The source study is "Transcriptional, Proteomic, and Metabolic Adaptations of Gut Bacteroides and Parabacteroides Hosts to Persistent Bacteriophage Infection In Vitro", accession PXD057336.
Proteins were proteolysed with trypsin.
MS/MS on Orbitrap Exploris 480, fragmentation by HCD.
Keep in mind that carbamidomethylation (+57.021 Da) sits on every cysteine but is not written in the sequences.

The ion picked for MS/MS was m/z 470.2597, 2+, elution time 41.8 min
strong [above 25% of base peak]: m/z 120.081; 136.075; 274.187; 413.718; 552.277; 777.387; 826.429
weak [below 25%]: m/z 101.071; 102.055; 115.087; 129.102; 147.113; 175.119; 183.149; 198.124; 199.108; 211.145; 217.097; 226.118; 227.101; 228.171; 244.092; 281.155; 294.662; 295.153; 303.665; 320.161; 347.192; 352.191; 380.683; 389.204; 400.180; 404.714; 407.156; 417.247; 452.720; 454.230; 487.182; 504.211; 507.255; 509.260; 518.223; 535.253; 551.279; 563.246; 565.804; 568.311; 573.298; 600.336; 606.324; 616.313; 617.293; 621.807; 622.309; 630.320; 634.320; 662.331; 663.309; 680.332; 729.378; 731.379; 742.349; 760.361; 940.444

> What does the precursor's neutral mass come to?
That works out to 938.505 Da: (m/z − 1.00728) × 2.

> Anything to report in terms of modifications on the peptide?
None to report.

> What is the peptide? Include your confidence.
1) IPEGPVAEK (99%)

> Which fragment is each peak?
immonium E (102.055) | y1-H2O (129.102) | y1 (147.113) | a2 (183.149) | b2 (211.145) | y3 (347.192) | y8-H2O²⁺ (404.714) | y8²⁺ (413.718) | int PEGPVA (551.279) | y6 (600.336) | y7 (729.378) | y8 (826.429)
Further peaks fit a co-eluting peptide: VKNEYPQYDVR (3+, m/z 470.90): y1 (175.119) | b2 (228.171) | y2 (274.187) | y4 (552.277) | b5 (634.320) | y5 (680.332) | y6 (777.387)